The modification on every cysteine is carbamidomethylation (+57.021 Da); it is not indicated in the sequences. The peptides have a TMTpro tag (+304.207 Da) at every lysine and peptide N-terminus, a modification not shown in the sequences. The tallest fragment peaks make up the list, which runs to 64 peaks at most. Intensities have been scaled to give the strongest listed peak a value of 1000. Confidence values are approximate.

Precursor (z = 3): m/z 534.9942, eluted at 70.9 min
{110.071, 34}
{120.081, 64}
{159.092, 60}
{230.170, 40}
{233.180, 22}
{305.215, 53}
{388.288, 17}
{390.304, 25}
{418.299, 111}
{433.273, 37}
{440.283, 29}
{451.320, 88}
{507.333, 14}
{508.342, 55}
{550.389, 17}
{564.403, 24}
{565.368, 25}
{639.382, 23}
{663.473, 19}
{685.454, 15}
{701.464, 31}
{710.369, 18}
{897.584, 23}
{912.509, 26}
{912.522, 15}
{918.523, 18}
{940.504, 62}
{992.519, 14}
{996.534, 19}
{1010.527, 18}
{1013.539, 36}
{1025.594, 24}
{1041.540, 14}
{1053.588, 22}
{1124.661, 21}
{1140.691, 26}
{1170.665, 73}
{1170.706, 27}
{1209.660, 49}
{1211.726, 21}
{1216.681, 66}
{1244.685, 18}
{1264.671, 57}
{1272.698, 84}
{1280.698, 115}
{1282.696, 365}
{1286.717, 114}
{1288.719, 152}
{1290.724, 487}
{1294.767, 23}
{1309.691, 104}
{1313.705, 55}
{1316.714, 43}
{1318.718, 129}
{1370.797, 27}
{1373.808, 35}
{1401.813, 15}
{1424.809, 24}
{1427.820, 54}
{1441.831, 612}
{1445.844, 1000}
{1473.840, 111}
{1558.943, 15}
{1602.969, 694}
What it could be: no peptide assigned

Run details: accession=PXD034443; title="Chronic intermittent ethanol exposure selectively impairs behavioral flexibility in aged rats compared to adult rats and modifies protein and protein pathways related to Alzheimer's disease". Derived from Rattus norvegicus. The sample: material: hippocampus; time: aged (70 weeks old at start); tmt mix: ethanol gavage and water gavage rats; fraction: 7. Proteolysis: trypsin. Instrument: Q Exactive HF.